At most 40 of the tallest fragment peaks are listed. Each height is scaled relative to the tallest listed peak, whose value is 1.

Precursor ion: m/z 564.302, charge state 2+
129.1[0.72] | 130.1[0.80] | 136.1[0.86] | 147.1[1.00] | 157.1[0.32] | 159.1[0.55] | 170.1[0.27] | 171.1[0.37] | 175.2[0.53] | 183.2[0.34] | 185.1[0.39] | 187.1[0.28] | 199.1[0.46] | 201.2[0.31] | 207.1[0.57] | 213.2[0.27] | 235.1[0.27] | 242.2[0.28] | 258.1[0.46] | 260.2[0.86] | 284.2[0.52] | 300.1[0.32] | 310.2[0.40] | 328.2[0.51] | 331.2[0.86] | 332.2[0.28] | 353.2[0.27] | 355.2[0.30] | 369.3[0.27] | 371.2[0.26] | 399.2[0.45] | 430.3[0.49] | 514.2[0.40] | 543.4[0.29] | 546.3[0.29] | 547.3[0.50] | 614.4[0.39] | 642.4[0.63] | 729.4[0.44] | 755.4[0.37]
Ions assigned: 147.1 (y1); 260.2 (y2); 331.2 (y3); 430.3 (y4); 543.4 (y5); 614.4 (y6); 729.4 (y7); 199.1 (b2); 328.2 (b3); 399.2 (b4); 514.2 (b5); 129.1 (y1-H2O); 242.2 (y2-H2O); 171.1 (a2); 300.1 (a3); 371.2 (a4)
Leading candidate: (-17.03)-QSEADALVALK
Probability: 0.99
Formula: C49H82N12O18 | Monoisotopic mass: 1126.5870 Da | Matched intensity: 45% | From protein: Nesprin-1 (Syne1, Q6ZWR6) | Residues: 1968-1978 | Neutral mass: 1126.589 Da | Order not fixed by the main ion series: Q1-S2

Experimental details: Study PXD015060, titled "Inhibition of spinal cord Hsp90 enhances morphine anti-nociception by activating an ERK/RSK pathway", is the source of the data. Source species: Mus musculus. Conditions of this sample: material: spinal cord lysate; extract: SDS-PAGE gel slice, in-gel trypsin digest. What were the spectra measured on? Orbitrap Fusion Lumos. Fragment m/z values are accurate only to about 0.5.